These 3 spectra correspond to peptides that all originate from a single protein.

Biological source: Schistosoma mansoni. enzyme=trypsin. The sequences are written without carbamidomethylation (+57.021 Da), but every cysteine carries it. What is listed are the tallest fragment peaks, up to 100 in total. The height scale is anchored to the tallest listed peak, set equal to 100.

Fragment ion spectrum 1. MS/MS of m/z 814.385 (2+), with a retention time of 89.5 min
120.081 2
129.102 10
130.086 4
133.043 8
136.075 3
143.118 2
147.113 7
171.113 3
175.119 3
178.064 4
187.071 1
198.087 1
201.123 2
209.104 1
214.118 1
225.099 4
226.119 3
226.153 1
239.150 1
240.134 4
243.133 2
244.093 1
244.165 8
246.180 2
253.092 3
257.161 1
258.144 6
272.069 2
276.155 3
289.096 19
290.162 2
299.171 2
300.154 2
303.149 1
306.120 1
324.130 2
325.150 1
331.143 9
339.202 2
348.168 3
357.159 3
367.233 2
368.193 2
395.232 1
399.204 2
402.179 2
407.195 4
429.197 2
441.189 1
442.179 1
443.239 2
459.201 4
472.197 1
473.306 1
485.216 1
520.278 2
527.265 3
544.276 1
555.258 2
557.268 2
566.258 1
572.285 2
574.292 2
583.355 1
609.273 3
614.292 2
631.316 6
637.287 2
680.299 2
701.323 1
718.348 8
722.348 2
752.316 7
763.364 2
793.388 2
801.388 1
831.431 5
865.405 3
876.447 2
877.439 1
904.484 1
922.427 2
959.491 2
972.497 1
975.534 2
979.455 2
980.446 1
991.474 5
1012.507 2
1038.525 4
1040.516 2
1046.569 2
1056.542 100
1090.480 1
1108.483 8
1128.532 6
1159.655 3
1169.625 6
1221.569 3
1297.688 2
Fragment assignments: y1-H2O+ 129.10, b10+ 1108.48, y1+ 147.11, b7+ 752.32, y9+ 1128.53, y5-H2O+ 631.32, y2-H2O+ 258.14, y8+ 991.47, y1-NH3+ 130.09, y3+ 407.20, b8+ 865.41, y2+ 276.16, b11+ 1221.57, y4+ 520.28, b3+ 300.15, b6+ 637.29, y6+ 763.36, y7+ 876.45, b4+ 429.20, b2+ 187.07, b10-H2O+ 1090.48
Interpretation: ADIEAHDINELMEK [99%]
Probable second peptide in the scan: GLCQIPQLSGPTSNR/2 at m/z 814.42, with b2+ 171.11, y1+ 175.12, b3+ 331.14, b4+ 459.20, b5+ 572.29, y5+ 574.29, y7+ 718.35, y8+ 831.43, y9+ 959.49, y10+ 1056.54, y11+ 1169.63, y12+ 1297.69

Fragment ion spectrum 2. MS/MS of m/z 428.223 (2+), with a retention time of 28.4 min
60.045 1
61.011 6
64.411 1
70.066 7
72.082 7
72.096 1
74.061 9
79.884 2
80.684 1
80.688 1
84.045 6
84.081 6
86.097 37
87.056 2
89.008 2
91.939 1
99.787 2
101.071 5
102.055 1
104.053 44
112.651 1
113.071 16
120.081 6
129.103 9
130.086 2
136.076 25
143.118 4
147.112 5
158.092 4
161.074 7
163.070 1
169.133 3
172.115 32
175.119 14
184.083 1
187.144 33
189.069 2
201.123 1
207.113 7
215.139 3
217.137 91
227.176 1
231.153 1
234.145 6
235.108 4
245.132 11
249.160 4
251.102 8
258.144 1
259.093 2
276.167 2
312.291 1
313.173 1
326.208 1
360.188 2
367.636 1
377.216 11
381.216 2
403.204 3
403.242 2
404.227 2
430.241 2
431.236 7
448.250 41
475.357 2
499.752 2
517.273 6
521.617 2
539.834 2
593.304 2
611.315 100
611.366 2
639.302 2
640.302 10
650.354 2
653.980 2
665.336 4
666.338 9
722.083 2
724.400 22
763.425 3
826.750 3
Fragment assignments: y5+ 611.32, a2+ 217.14, imm. M 104.05, y4+ 448.25, imm. L/I 86.10, imm. Y 136.08, y6+ 724.40, y1+ 175.12, b2+ 245.13, y3+ 377.22, imm. T 74.06, int YA-CO 207.11, y1-NH3+ 158.09, int YA 235.11, y5-H2O+ 593.30, y4-H2O+ 430.24, y3-NH3+ 360.19, y2+ 276.17
Interpretation: MLYATTR [99%]

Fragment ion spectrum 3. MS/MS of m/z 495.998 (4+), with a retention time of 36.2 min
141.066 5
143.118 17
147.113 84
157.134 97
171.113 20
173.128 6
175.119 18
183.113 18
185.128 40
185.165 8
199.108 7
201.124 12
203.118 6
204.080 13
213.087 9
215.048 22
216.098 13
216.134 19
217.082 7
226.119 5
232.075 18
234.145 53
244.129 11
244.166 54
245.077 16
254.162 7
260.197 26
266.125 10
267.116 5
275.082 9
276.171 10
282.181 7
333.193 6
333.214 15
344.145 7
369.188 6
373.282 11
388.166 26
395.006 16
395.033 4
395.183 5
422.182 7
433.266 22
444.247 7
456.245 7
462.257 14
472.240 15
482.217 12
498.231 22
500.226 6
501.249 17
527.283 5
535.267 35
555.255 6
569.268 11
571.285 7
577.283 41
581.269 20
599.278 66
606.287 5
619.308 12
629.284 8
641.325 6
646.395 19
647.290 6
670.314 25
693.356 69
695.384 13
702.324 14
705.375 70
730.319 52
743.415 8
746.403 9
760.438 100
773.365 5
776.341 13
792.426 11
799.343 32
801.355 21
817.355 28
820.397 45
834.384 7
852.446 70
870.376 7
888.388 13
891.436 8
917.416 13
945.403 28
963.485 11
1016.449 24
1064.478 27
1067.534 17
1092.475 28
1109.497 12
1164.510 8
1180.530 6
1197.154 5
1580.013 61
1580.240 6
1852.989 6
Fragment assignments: a2+ 157.13, y1+ 147.11, y7+ 852.45, y6+ 705.38, int PRDET 599.28, y2+ 234.15, int PRDETM 730.32, y5+ 577.28, b2+ 185.13, int PRDE 498.23, y2-H2O+ 216.13, y9+ 1067.53, y3+ 333.21, int KDEV 472.24, y4+ 462.26, y8-NH3+ 963.49, y4-H2O+ 444.25, int DEV 344.15, b3+ 282.18, int PRD 369.19
Interpretation: IAPRDETMSQFKDEVSK [99%]
Probable second peptide in the scan: VADGILSCR/2 at m/z 495.76, with b2+ 171.11, y1+ 175.12, y3+ 422.18, b5+ 456.25, y4+ 535.27, y7+ 820.40, y8+ 891.44

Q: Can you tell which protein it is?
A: Cofilin (G4LZY0).

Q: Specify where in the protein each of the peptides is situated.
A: IAPRDETMSQFKDEVSK (41-57), MLYATTR (95-101), ADIEAHDINELMEK (113-126).

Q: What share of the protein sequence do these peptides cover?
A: 38/140 residues (27%).